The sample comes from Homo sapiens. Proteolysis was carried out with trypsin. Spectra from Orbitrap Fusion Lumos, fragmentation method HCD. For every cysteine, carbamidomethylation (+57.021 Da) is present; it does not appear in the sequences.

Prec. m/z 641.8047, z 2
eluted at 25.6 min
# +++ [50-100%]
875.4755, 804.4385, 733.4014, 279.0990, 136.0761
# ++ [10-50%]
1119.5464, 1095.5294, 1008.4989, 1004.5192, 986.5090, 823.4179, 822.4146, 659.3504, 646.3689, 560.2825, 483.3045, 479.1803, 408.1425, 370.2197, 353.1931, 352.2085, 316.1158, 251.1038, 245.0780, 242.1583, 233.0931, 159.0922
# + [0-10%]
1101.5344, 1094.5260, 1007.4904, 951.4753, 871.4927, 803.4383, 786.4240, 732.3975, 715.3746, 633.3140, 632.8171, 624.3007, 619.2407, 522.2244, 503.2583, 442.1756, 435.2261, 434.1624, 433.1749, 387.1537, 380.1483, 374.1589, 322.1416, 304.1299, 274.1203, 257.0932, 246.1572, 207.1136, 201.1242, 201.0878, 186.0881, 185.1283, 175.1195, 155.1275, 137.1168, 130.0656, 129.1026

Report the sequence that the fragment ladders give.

Precursor record: m/z 641.8047 | charge 2+ | neutral mass 1281.595 Da.

y series, C-terminal residue first, counted from water plus a proton (19.018):
y1 155.1275: +136.1097 = K(+8.01)
y2 242.1583: +87.0308 = S
y3 370.2197: +128.0614 = Q
y4 483.3045: +113.0848 = L/I
y5 646.3689: +163.0644 = Y
y6 733.4014: +87.0325 = S
y7 804.4385: +71.0371 = A
y8 875.4755: +71.0370 = A
y9 1004.5192: +129.0437 = E
y10 1119.5464: +115.0272 = D
The whole peptide (MH+) lies 163.06 above the last y ion, matching Y

b series, N-terminal residue first, counted from a proton (1.007):
b2 279.0990: +278.0917 = maybe D + Y, or F + M, or M + M(+15.99); order not shown
b3 408.1425: +129.0435 = E
b4 479.1803: +71.0378 = A

Peptide: YDEAASYIQSK[Label:13C(6)15N(2)] | calculated mass: 1281.597 Da. The masses do not tell L from I, so that choice is not read from the ladders.

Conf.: 99%
Ion assignments:
136.0761 → Y immonium
137.1168 → y1-18
155.1275 → y1
201.0878 → int. EA
242.1583 → y2
245.0780 → int. DE
251.1038 → a2
279.0990 → b2
304.1299 → int. ASY-18
316.1158 → int. DEA
322.1416 → int. ASY
352.2085 → y3-18
353.1931 → y3-17
370.2197 → y3
380.1483 → a3
387.1537 → int. DEAA
408.1425 → b3
435.2261 → int. ASYI
479.1803 → b4
483.3045 → y4
560.2825 → y10(2+)
619.2407 → b6-18
646.3689 → y5
733.4014 → y6
786.4240 → y7-18
804.4385 → y7
875.4755 → y8
986.5090 → y9-18
1004.5192 → y9
1101.5344 → y10-18
1119.5464 → y10